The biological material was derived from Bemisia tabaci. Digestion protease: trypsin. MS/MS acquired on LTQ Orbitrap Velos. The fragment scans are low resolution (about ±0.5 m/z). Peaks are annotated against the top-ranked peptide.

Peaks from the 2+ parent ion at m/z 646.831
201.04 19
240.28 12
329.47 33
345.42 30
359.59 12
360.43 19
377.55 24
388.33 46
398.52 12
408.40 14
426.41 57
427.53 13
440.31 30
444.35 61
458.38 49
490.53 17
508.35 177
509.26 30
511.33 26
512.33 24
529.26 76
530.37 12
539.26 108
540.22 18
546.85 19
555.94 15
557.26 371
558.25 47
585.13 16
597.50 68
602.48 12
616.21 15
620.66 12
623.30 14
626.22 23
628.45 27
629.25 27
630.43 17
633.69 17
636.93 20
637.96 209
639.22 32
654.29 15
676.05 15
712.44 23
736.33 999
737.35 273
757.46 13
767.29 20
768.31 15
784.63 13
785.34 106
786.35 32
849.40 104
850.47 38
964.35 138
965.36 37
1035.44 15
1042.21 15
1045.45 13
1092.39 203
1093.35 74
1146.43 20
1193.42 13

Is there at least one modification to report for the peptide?
Negative.

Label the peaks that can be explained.
* 508.35 = y4
* 639.22 = y5 +M
* 736.33 = y6 +P
* 849.40 = y7 +I
* 964.35 = y8 +D
* 1092.39 = y10 +GA
* 597.50 = y11^2+ +T
* 444.35 = b5
* 557.26 = b6 +I
* 785.34 = b8 +PM
* 1146.43 = b11 +PYT
* 539.26 = b6-H2O
* 529.26 = a6
* 626.22 = a7
* 637.96 = precursor-H2O^2+
* 509.26 = y4 isotope
* 540.22 = b6-H2O isotope
* 558.25 = b6 isotope
* 737.35 = y6 isotope
* 786.35 = b8 isotope
* 850.47 = y7 isotope
* 965.36 = y8 isotope
* 1093.35 = y10 isotope

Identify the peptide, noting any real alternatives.
VTGADIPMPYTK
Probability correct: 0.99